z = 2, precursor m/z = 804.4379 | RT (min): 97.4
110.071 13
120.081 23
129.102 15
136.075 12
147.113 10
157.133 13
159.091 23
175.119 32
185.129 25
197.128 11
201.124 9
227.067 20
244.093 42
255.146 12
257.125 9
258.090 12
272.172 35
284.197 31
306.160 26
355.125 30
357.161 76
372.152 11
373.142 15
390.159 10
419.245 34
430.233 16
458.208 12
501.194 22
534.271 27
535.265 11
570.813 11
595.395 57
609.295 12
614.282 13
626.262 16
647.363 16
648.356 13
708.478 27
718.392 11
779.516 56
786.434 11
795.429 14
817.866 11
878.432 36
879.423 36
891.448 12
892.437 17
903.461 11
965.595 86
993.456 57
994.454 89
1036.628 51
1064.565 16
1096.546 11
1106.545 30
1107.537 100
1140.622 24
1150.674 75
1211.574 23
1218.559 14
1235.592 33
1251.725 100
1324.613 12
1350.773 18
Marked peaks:
- 175.12: y1 +R
- 272.17: y2 +P
- 595.40: y5 +PLL
- 708.48: y6 +L
- 779.52: y7 +A
- 965.60: y8 +W
- 1036.63: y9 +A
- 1150.67: y10 +N
- 1251.73: y11 +T
- 258.09: b2 +C(+57.02)P
- 357.16: b3 +V
- 458.21: b4 +T
- 255.15: y2-NH3
- 626.26: b6-NH3
- 795.43: p-H2O^2
- 159.09: imm. W
Potential peptides:
1. C(+57.02)PVTNAWALPLLPR (high)
Modifications: carbamidomethylation on C1
Formula: C74H118N20O18S
Monoisotopic mass: 1606.8654 Da
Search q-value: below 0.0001
Source protein: RRP12 HEAT domain-containing protein (TGME49_202980, S8GNM8)

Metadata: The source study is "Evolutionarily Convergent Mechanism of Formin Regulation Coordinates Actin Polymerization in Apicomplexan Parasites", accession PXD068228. The sample under study is from Toxoplasma gondii ME49. Sample conditions: strain: ME49; extract: in-gel tryptic digest. Digestion of the proteins employed trypsin. The instrument in this experiment was Orbitrap Eclipse.